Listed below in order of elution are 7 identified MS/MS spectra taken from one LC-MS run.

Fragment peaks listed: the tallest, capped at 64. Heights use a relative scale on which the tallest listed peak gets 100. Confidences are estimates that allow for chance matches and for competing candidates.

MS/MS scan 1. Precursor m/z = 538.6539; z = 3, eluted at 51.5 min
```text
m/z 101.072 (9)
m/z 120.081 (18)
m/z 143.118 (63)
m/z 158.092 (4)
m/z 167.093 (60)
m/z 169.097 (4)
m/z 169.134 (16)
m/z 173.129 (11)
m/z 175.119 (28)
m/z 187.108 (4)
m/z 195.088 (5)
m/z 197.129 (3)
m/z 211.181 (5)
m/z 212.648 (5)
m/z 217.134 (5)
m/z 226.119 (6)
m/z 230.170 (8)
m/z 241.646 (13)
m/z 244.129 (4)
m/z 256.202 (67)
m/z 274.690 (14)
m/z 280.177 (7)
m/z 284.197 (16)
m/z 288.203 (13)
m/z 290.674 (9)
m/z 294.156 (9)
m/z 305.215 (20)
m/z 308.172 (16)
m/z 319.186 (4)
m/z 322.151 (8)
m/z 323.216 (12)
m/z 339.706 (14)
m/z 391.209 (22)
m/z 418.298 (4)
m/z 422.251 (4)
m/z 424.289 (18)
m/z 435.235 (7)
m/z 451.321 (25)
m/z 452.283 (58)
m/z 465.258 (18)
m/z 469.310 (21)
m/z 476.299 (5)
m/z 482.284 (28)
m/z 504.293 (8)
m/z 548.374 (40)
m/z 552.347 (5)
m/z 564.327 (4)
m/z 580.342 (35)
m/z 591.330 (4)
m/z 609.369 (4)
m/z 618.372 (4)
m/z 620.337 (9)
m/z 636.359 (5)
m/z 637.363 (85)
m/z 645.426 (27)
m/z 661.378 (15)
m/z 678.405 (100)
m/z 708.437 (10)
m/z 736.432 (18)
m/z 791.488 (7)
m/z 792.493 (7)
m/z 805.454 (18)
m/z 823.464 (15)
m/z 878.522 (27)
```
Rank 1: (+304.21)-FQGVSLPVH(+57.02)LR, 90%
Monoisotopic mass: 1612.9374 Da
Source protein: Large ribosomal subunit protein mL39 (MRPL39, Q9NYK5)
Neutral mass: 1612.940 Da
Fragment assignments:
ion	m/z
y1	175.119
y2	288.203
y3	482.284
y3 2+	241.646
y5	678.405
y5 2+	339.706
y6	791.488
y7	878.522
b1	452.283
b2	580.342
b3	637.363
b4	736.432
b5	823.464
y1-NH3	158.092
y3-NH3	465.258
y4-NH3	564.327
y5-NH3	661.378
b3-NH3	620.337
b5-H2O	805.454
a1	424.289
a2	552.347
a3	609.369
a4	708.437
internal VS-H2O	169.097
internal PV-CO	169.134
internal VS	187.108
internal PV	197.129
internal GVS-H2O	226.119
internal GVS	244.129
internal H(+57.02)L-CO	280.177
internal VH(+57.02)	294.156
internal H(+57.02)L	308.172
internal PVH(+57.02)	391.209
internal LPVH(+57.02)	504.293
immonium Q	101.072
immonium F	120.081
tag ion	305.215
y6 13C	792.493

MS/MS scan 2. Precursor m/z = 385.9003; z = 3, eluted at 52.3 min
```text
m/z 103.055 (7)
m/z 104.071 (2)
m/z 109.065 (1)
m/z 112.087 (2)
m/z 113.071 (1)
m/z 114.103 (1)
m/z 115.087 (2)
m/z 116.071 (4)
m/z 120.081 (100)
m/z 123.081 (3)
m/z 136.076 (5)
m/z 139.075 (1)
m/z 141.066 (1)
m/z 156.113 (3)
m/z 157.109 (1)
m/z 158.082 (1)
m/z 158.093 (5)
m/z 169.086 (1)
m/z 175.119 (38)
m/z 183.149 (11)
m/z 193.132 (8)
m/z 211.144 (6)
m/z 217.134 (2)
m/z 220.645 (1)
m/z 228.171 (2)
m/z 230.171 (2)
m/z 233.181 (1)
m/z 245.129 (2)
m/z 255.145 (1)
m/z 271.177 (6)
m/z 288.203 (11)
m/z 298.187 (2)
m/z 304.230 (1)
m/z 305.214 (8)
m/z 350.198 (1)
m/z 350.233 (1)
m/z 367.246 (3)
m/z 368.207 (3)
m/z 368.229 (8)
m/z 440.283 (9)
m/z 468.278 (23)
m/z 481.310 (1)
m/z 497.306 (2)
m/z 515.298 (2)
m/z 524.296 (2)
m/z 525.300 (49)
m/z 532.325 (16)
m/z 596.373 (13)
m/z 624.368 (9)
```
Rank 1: (+304.21)-YGVFPLR, 99%
Monoisotopic mass: 1154.6773 Da
Neutral mass: 1154.679 Da
Fragment assignments:
ion	m/z
y1	175.119
y2	288.203
y3 2+	193.132
y4	532.325
b1	468.278
b2	525.300
b3	624.368
y1-H2O	157.109
y1-NH3	158.093
y2-NH3	271.177
y3-H2O	367.246
y3-NH3	368.229
y4-NH3	515.298
a1	440.283
a2	497.306
a3	596.373
internal PL-CO	183.149
internal PL	211.144
internal FP-CO	217.134
internal FP	245.129
immonium R-NH3	112.087
immonium F	120.081
immonium Y	136.076
tag ion	305.214

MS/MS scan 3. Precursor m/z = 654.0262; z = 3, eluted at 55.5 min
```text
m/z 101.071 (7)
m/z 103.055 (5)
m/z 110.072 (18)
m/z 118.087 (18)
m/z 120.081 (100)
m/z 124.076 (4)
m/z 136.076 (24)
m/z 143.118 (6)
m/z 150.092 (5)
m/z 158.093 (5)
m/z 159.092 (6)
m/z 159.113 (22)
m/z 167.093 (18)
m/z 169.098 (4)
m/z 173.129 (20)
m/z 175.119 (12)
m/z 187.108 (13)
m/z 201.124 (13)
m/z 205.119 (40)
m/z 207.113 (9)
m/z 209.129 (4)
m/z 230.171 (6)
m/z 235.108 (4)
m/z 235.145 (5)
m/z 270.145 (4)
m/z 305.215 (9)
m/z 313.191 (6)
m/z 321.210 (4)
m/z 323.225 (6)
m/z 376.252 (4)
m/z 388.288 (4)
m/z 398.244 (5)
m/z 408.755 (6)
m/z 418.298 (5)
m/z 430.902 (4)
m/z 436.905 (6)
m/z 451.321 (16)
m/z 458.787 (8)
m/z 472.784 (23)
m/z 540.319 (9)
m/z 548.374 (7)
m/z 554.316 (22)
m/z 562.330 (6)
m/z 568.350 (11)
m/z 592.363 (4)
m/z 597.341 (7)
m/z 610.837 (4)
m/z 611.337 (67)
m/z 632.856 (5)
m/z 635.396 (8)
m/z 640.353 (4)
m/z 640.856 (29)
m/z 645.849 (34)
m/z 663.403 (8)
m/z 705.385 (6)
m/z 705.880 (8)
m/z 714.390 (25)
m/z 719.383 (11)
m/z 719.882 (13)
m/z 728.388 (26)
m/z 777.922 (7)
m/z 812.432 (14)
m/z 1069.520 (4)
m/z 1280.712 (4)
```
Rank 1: (+304.21)-RNIQQYNSFVSLSV selected as M+1, 99%
Monoisotopic mass: 1958.0546 Da
Source protein: cAMP-dependent protein kinase type I-alpha regulatory subunit (PRKAR1A, P10644)
Neutral mass: 1959.057 Da (M+1 peak)
Fragment assignments:
ion	m/z
y1	118.087
y2	205.119
b4 2+	408.755
b5 2+	472.784
b6 2+	554.316
b7 2+	611.337
b9 2+	728.388
b10 2+	777.922
y2-H2O	187.108
b8-H2O 2+	645.849
b9-H2O 2+	719.383
b11-H2O 2+	812.432
internal SL-CO	173.129
internal SL	201.124
internal SF-CO	207.113
internal SF	235.108
immonium Q	101.071
immonium F	120.081
immonium Y	136.076
tag ion	305.215
b9-H2O 2+ 13C	719.882

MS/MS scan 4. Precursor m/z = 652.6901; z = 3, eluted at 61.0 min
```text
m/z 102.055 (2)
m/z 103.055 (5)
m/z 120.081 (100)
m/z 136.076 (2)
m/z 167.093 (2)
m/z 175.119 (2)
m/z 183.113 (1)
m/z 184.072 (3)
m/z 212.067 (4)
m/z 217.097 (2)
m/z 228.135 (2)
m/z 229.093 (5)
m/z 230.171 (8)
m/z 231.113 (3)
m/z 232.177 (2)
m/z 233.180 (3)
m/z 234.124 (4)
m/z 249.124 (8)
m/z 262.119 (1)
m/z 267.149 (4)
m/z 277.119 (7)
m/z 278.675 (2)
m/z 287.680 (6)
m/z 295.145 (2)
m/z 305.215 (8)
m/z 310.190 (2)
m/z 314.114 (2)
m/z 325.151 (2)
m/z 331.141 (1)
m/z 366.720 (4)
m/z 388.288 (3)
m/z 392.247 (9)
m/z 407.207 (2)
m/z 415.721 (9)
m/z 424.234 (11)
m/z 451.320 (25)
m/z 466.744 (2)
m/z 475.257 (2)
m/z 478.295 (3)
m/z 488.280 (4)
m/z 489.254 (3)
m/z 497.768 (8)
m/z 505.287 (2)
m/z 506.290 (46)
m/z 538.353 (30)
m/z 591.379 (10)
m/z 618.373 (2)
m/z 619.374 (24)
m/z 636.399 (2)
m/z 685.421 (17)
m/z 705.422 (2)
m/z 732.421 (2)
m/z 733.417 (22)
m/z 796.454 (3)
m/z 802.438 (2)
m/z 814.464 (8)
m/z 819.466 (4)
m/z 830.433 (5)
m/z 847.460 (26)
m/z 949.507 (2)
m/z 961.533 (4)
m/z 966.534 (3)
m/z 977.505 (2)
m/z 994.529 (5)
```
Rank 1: (+304.21)-SNINNFFEFSK(+304.21) selected as M+1, 99%
Monoisotopic mass: 1954.0446 Da
Source protein: Nesprin-2 (SYNE2, Q8WXH0)
Neutral mass: 1955.048 Da (M+1 peak)
Fragment assignments:
ion	m/z
y1	451.320
y2	538.353
y3	685.421
y4	814.464
y5	961.533
b1	392.247
b2	506.290
b3	619.374
b4	733.417
b5	847.460
b6	994.529
y4-H2O	796.454
b2-H2O	488.280
b5-NH3	830.433
b6-NH3	977.505
a2	478.295
a3	591.379
a4	705.422
a5	819.466
a6	966.534
internal NI	228.135
internal NN	229.093
internal NF-CO	234.124
internal FE-CO	249.124
internal NF	262.119
internal FF-CO	267.149
internal FE	277.119
internal FF	295.145
immonium E	102.055
immonium F	120.081
tag ion	305.215

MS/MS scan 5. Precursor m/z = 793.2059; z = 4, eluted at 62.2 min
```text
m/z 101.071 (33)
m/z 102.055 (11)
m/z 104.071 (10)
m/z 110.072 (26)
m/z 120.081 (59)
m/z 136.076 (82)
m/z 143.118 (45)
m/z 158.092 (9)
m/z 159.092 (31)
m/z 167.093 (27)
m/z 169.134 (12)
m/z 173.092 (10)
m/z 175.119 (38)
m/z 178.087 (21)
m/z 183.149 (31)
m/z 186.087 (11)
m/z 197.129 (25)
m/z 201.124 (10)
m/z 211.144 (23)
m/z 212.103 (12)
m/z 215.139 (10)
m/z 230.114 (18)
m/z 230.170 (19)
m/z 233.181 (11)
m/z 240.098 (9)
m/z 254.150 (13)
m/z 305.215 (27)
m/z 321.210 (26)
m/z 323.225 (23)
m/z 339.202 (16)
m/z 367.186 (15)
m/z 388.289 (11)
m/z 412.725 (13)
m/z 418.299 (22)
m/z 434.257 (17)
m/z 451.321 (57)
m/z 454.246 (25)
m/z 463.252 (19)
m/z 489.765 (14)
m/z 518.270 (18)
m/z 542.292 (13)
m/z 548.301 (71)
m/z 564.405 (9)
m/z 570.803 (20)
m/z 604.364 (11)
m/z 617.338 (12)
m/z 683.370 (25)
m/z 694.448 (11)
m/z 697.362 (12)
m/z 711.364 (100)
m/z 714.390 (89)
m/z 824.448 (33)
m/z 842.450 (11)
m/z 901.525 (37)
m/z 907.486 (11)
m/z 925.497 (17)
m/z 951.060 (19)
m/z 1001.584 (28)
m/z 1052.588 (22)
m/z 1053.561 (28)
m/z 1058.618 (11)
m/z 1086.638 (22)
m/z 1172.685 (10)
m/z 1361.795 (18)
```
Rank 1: (+304.21)-ENYLTAGLTVGQVRPLVPLQPVTQNR selected as M+2, 99%
Monoisotopic mass: 3166.7787 Da
Source protein: Plakophilin-2 (PKP2, Q99959)
Neutral mass: 3168.794 Da (M+2 peak)
Fragment assignments:
ion	m/z
y1	175.119
y4	518.270
y5	617.338
y6	714.390
y7	842.450
y9	1052.588
y12	1361.795
y16 2+	901.525
y17 2+	951.060
y18 2+	1001.584
y20 2+	1086.638
y22 2+	1172.685
b1	434.257
b2	548.301
b3	711.364
b4	824.448
b5	925.497
b7	1053.561
b17 2+	1058.618
y1-NH3	158.092
y6-NH3	697.362
y7-H2O 2+	412.725
b5-H2O	907.486
a3	683.370
internal VP-CO	169.134
internal TA	173.092
internal PL-CO	183.149
internal GQ	186.087
internal VP	197.129
internal TV	201.124
internal PL	211.144
internal TQ-H2O	212.103
internal LT	215.139
internal TQ	230.114
internal PLQ	339.202
immonium Q	101.071
immonium E	102.055
immonium Y	136.076
tag ion	305.215

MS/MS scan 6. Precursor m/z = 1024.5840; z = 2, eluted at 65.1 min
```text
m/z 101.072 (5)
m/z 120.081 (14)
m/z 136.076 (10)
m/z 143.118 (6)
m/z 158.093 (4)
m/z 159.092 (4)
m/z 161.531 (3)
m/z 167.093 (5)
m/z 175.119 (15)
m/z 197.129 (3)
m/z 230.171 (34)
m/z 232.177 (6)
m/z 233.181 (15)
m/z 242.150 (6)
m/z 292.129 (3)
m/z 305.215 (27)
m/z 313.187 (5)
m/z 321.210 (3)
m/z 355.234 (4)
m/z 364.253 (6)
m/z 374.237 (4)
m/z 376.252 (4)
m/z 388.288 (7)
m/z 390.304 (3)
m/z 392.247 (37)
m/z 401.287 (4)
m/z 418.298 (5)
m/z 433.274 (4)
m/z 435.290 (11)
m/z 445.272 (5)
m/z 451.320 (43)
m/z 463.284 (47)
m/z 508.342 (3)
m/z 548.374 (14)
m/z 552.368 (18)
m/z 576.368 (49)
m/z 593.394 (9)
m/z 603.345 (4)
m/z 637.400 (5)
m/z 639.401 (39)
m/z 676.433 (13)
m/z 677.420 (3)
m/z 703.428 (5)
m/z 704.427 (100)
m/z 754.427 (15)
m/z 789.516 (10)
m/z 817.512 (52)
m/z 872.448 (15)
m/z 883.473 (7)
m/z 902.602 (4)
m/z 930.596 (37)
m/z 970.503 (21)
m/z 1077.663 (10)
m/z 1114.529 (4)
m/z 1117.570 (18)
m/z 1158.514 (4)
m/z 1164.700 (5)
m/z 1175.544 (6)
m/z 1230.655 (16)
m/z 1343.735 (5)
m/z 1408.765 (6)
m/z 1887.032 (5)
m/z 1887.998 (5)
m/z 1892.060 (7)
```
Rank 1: (+304.21)-SALQILFSEDSTK(+304.21) selected as M+1, 99%
Monoisotopic mass: 2046.1494 Da
Source protein: U3 small nucleolar RNA-associated protein 4 homolog (UTP4, Q969X6)
Neutral mass: 2047.153 Da (M+1 peak)
Fragment assignments:
ion	m/z
y1	451.320
y2	552.368
y3	639.401
y4	754.427
y5	883.473
y6	970.503
y7	1117.570
y8	1230.655
y9	1343.735
b1	392.247
b2	463.284
b3	576.368
b4	704.427
b5	817.512
b6	930.596
b7	1077.663
b8	1164.700
b10	1408.765
b2-H2O	445.272
a1	364.253
a2	435.290
a3	548.374
a4	676.433
a5	789.516
a6	902.602
internal LQ	242.150
internal ALQ	313.187
internal LQI	355.234
immonium Q	101.072
immonium F	120.081
tag ion	305.215

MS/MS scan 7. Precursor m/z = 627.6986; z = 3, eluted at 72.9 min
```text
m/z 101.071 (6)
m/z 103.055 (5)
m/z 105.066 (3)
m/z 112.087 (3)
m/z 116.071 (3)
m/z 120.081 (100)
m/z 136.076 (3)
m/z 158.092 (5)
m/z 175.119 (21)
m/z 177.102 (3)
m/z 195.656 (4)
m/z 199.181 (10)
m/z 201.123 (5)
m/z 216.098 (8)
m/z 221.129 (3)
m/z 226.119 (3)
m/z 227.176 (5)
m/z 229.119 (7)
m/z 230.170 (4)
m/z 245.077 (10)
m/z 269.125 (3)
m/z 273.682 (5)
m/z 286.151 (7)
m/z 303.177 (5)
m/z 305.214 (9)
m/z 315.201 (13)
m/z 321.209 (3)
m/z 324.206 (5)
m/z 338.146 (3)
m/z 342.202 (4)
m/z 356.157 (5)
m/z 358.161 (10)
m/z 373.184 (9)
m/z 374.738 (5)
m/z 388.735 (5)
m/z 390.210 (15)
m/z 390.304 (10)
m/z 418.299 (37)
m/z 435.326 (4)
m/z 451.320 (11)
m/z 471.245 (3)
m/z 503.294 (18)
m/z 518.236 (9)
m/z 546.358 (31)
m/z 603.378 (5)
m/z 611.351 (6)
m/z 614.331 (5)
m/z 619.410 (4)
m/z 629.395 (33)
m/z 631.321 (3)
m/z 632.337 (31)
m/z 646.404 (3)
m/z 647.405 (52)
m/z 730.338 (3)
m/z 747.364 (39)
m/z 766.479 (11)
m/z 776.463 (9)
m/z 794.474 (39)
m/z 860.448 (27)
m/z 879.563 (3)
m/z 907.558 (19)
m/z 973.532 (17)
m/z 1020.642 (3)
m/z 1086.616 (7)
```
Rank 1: (+304.21)-IQTFLLLDEISQR selected as M+1, 99%
Monoisotopic mass: 1879.0740 Da
Source protein: ATP-binding cassette sub-family C member 4 (ABCC4, O15439)
Neutral mass: 1880.074 Da (M+1 peak)
Fragment assignments:
ion	m/z
y1	175.119
y2	303.177
y3	390.210
y4	503.294
y5	632.337
y6	747.364
y7	860.448
y8	973.532
y9	1086.616
b1	418.299
b2	546.358
b3	647.405
b4	794.474
b5	907.558
b6	1020.642
y1-NH3	158.092
y2-NH3	286.151
y3-NH3	373.184
y5-H2O	614.331
y6-NH3	730.338
b3-H2O	629.395
b4-H2O	776.463
a1	390.304
a3	619.410
a4	766.479
a5	879.563
internal LL-CO	199.181
internal IS	201.123
internal SQ	216.098
internal LL	227.176
internal LD	229.119
internal DE	245.077
internal LLD	342.202
internal LDE	358.161
internal LLDE	471.245
immonium Q	101.071
immonium R-NH3	112.087
immonium F	120.081
tag ion	305.214

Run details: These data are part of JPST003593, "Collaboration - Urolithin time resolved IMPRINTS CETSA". Sample organism: Homo sapiens. The sample: strain: HEK293; material: cells; fraction: 18. Proteins were proteolysed with trypsin. Spectra were recorded on Q Exactive using HCD fragmentation.